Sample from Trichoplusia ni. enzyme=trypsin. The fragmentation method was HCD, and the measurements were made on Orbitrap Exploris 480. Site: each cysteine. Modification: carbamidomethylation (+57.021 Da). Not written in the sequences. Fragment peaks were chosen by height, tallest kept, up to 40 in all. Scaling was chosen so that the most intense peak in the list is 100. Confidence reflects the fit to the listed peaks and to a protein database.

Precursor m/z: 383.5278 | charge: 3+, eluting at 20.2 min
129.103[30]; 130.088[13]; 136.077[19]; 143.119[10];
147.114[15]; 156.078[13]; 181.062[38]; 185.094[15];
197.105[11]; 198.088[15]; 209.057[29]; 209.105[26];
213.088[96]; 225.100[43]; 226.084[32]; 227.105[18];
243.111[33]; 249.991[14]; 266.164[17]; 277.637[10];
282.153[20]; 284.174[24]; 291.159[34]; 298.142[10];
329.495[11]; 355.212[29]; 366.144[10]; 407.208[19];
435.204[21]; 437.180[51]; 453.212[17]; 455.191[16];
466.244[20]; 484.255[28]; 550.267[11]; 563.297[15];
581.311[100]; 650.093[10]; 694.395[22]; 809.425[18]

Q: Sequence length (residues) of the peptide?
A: 10 residues.

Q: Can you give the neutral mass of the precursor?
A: It is 1147.562 Da, since (m/z − 1.00728) × 3 gives that value.

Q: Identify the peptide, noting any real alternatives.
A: QNPDLPEAHK
Posterior probability: 0.99

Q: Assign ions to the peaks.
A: y1 147.114, y2 284.174, y3 355.212, y4 484.255, y5 581.311, y5^2+ 291.159, y6 694.395, y7 809.425, b2 243.111, b4 455.191, y1-18 129.103, y1-17 130.088, y2-18 266.164, y4-18 466.244, y5-18 563.297, y5-18^2+ 282.153, b2-18 225.100, b2-17 226.084, b4-18 437.180, b5-18 550.267, internal PD-28 185.094, internal AH 209.105, internal PD 213.088, internal PE 227.105, internal PEA 298.142, internal PEAH 435.204

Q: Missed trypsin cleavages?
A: Missed sites: 0.